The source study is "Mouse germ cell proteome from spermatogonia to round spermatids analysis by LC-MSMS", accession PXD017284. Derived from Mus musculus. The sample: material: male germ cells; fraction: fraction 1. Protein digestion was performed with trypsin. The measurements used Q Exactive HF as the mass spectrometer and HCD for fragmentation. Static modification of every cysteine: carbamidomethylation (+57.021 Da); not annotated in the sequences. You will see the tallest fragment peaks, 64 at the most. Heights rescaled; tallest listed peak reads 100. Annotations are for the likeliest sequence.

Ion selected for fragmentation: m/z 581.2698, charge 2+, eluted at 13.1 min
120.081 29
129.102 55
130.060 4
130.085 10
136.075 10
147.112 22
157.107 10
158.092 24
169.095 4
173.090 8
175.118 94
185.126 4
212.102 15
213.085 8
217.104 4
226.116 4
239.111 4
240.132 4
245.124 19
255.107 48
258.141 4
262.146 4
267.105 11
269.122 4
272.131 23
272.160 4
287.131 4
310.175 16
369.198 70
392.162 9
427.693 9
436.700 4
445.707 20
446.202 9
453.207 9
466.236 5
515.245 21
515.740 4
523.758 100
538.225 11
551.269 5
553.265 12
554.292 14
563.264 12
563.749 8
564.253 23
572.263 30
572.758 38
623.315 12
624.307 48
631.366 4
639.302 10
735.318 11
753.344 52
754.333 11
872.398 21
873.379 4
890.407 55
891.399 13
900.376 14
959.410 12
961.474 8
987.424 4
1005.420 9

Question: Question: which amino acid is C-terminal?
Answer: R, arginine.

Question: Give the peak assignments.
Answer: 120.081 -> imm. F; 157.107 -> y1-H2O; 158.092 -> y1-NH3; 175.118 -> y1; 239.111 -> int. HE-CO; 245.124 -> y2-NH3; 255.107 -> b2-NH3; 262.146 -> y2; 267.105 -> int. HE; 272.131 -> b2; 392.162 -> b3-NH3; 436.700 -> y8-H2O++; 445.707 -> y8++; 466.236 -> y4; 515.245 -> y9-NH3++; 523.758 -> y9++; 538.225 -> b4; 553.265 -> y5; 572.263 -> prec-H2O++; 572.758 -> prec-NH3++; 624.307 -> y6; 735.318 -> b7-H2O; 753.344 -> y7; 872.398 -> y8-H2O; 873.379 -> y8-NH3; 890.407 -> y8; 900.376 -> b8; 987.424 -> b9

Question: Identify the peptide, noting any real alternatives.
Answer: DRHEASGFSR
Confidence: 99%

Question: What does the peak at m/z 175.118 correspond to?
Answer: Ion y1 is the peak at m/z 175.118: the last residue (R), charge 1+.

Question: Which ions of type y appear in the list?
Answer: y1, y2, y4, y5, y6, y7, y8 and y9.

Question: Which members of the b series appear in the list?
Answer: b2, b4, b8 and b9.